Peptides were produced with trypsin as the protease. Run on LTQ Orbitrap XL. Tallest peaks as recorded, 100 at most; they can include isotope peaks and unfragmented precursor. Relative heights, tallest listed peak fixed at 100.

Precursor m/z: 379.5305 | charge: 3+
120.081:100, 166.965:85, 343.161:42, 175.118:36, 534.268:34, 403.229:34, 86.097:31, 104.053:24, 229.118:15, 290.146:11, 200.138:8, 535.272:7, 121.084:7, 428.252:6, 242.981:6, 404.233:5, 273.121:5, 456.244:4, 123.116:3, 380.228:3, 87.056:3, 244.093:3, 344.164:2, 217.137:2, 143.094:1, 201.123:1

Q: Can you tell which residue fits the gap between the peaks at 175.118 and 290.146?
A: Observed 115.028, residue mass 115.027, matched to aspartate (D).

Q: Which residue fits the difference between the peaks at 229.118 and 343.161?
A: A residue mass of 114.043, that of asparagine (N), matches the observed gap of 114.043.

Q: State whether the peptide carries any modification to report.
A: No, none.

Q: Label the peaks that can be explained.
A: 175.118: y1 +R | 290.146: y2 +D | 403.229: y3 +I | 534.268: y4 +M | 229.118: b2 +VE | 343.161: b3 +N | 456.244: b4 +I | 273.121: y2-17 | 201.123: a2 | 428.252: a4 | 244.093: internal-EN | 86.097: Imm-L/I | 87.056: Imm-N | 104.053: Imm-M | 120.081: Imm-F | 121.084: Imm-F+i | 344.164: b3+i | 404.233: y3+i | 535.272: y4+i

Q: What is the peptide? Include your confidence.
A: VENIFMIDR
ID confidence: confident

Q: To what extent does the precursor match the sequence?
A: Calculation gives m/z 379.5305, hence an error of +0.1 ppm.